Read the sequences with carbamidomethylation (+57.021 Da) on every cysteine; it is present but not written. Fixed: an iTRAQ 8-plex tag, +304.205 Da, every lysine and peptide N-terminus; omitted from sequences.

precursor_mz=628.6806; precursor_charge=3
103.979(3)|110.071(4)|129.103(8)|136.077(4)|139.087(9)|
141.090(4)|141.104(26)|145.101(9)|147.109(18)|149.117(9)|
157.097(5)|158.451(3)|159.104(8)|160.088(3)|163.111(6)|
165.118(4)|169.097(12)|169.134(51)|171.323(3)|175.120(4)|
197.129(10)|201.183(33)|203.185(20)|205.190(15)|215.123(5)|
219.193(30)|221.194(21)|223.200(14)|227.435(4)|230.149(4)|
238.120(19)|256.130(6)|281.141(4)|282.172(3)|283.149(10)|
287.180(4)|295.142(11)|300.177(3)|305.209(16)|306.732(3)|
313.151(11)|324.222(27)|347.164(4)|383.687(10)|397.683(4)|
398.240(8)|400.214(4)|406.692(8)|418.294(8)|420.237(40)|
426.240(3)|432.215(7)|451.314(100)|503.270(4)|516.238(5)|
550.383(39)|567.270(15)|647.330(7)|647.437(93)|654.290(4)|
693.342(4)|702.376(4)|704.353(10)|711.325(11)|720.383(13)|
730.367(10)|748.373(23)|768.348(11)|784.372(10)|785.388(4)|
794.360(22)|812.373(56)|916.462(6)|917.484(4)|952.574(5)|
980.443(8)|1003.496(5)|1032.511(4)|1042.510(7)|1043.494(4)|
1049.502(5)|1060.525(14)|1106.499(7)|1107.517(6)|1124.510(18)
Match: DM[Oxidation]SGTPASGIPVK, 99%
Modifications: oxidation on M2
Precursor mass error: -4.5 ppm
Share of listed intensity explained: 46%
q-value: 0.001
Protein match: Anaphylatoxin-like domain-containing protein (LOC102170693, A0A452FTD9)
Position in protein: 396-408
Taxon: Capra hircus
Precursor neutral mass: 1883.020 Da
Identified fragments: tag ion = 305.209, internal-PASG = 313.151, y3^2 = 324.222, b1 = 420.237, y1 = 451.314, b2-CH4SO = 503.270, y2 = 550.383, b2 = 567.270, b4-CH4SO = 647.330, y3 = 647.437, b4 = 711.325, b5-CH4SO = 748.373, a5 = 784.372, b5-H2O = 794.360, b5 = 812.373, b7-CH4SO = 916.462, b8-CH4SO = 1003.496, b9-H2O = 1106.499, b9 = 1124.510

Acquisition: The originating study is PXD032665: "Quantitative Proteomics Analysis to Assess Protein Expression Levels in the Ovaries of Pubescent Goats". Sample: Capra hircus. The study compares ovarian protein abundance between prepubertal and pubertal goats of an indigenous breed to find proteins linked to puberty onset. Left ovaries from three prepubertal and three pubertal goats were labelled with iTRAQ, pooled and analysed together by LC-MS/MS. Experimental condition: strain: Anhui white goat; material: ovary; itraq mix: prepubertal and pubertal ovaries. enzyme=trypsin. Mass spectrometer: Q Exactive HF.